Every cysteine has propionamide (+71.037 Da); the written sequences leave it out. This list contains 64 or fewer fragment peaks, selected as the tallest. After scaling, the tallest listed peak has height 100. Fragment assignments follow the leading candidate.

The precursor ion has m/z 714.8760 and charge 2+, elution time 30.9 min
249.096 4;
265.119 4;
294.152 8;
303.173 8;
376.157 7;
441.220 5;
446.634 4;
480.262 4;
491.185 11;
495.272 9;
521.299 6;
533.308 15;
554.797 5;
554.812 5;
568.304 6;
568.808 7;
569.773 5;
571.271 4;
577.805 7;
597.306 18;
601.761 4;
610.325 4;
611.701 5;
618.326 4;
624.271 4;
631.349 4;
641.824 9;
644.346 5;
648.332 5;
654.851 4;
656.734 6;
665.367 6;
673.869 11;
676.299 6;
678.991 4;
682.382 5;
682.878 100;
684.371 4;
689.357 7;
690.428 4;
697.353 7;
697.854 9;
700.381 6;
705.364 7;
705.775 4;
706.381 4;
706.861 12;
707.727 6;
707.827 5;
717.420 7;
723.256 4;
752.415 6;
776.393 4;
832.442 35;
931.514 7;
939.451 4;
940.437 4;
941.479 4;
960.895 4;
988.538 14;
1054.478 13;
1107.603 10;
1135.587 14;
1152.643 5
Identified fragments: prec-CH4SO^2+ 682.878; b8 832.442; y5 597.306; y5-CH4SO 533.308; b10 988.538; b11 1135.587; a11 1107.603; b12^2+ 641.824; y2 294.152; b11^2+ M+1 568.808; b7 717.420; b9 931.514; b11^2+ 568.304; b7-NH3 700.381; b5 521.299; y3 441.220
Peptide: GHGLRPVDVGFM[Oxidation]K
Confidence: 99%
PTMs: oxidation on M12
Molecular formula: C63H101N19O17S
Calculated monoisotopic mass: 1427.7344 Da
Mass error: +2.2 ppm
Source protein: Septin-5 (SEPTIN5, Q99719)
Location: 164-176
Precursor neutral mass: 1427.737 Da
Specificity: one end was not made by the enzyme
Residues whose order the peaks leave open: G1-R5, P6-V7

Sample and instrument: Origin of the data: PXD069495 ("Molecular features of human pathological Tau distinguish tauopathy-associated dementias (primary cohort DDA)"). Species sampled: Homo sapiens. The sample: material: cerebral cortex; clinical group: chronic traumatic encephalopathy; extract: sarkosyl-insoluble fraction. The enzyme used for digestion was trypsin. Instrument: timsTOF Pro.